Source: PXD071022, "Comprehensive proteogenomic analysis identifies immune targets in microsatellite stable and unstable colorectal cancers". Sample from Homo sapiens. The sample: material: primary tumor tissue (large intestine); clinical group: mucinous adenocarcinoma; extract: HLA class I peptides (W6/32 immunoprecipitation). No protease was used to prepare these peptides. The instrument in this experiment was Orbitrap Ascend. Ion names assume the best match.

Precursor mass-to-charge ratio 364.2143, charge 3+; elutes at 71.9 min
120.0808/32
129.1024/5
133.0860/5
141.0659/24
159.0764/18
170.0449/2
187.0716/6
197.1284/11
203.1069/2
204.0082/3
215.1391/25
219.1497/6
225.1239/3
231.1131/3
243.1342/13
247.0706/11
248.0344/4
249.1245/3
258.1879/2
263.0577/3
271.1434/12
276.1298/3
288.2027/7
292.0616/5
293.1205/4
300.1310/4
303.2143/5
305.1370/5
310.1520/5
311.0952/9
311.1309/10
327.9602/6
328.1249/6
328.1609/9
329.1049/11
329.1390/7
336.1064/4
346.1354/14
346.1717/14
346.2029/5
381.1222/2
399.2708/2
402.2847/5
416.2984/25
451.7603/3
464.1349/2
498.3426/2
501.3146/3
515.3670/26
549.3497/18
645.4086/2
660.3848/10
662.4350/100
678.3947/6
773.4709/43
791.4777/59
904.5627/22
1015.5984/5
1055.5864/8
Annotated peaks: 288.2027 = y(2); 416.2984 = y(3); 515.3670 = y(4); 258.1879 = y(4)++; 662.4350 = y(5); 791.4777 = y(6); 904.5627 = y(7); 187.0716 = b(2); 399.2708 = y(3)-NH3; 498.3426 = y(4)-NH3; 645.4086 = y(5)-NH3; 773.4709 = y(6)-H2O; 1015.5984 = y(8)-H2O; 159.0764 = a(2); 215.1391 = int(EL-CO); 225.1239 = int(EL-H2O); 243.1342 = int(EL); 120.0808 = F immonium
Assignment: GELEFVKRI
How sure: secure, 99%
Modified residues: none | Elemental formula: C50H83N13O14 | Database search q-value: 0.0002 | Stretches of unproven order: G1-E2, R8-I9